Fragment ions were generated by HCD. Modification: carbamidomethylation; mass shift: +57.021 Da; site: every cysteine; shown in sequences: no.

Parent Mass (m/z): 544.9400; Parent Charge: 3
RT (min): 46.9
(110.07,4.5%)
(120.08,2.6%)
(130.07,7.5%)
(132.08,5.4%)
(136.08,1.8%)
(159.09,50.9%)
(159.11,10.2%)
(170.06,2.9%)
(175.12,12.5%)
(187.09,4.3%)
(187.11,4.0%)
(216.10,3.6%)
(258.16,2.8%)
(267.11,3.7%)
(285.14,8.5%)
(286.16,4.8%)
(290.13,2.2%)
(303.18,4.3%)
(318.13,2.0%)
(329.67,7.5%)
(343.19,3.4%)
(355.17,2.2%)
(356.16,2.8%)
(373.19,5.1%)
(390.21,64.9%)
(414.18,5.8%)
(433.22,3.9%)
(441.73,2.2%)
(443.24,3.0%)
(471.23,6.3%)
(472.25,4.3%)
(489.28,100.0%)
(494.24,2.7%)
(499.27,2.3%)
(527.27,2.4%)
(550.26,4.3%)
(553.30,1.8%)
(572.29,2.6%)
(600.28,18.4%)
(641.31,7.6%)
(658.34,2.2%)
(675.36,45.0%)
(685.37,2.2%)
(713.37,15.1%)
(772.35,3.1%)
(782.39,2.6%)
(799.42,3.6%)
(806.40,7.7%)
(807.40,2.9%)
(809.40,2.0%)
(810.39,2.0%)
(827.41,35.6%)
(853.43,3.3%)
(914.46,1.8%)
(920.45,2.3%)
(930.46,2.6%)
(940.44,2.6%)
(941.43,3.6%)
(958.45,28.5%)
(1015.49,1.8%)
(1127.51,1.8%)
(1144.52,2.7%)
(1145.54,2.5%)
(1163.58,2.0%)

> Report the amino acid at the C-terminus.
R (arginine).

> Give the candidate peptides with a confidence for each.
SVFHEINMWVSQR (high, 99%)

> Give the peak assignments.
{"175.12": "y1 +R", "303.18": "y2 +Q", "390.21": "y3 +S", "489.28": "y4 +V", "675.36": "y5 +W", "806.40": "y6 +M", "920.45": "y7 +N", "187.11": "b2 +SV", "600.28": "b5 +FHE", "713.37": "b6 +I", "827.41": "b7 +N", "958.45": "b8 +M", "286.16": "y2-NH3", "373.19": "y3-NH3", "472.25": "y4-NH3", "658.34": "y5-NH3", "329.67": "y5-NH3^2+", "1145.54": "y9-NH3", "641.31": "y10-H2O^2+", "809.40": "b7-H2O", "940.44": "b8-H2O", "941.43": "b8-NH3", "1127.51": "b9-NH3", "159.11": "a2", "572.29": "a5", "685.37": "a6", "799.42": "a7", "930.46": "a8", "216.10": "int. SQ", "267.11": "int. HE", "285.14": "int. FH", "290.13": "int. MW-CO", "318.13": "int. MW", "494.24": "int. HEIN", "527.27": "int. FHEI", "110.07": "imm(H)", "120.08": "imm(F)", "159.09": "imm(W)"}

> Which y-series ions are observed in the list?
y1, y2, y3, y4, y5, y6 and y7.

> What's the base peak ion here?
It is y4 at m/z 489.28: the last 4 residues (VSQR), charge 1+.

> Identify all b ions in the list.
b2, b5, b6, b7 and b8.

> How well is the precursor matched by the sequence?
Computed m/z 544.9366, giving +6.3 ppm error.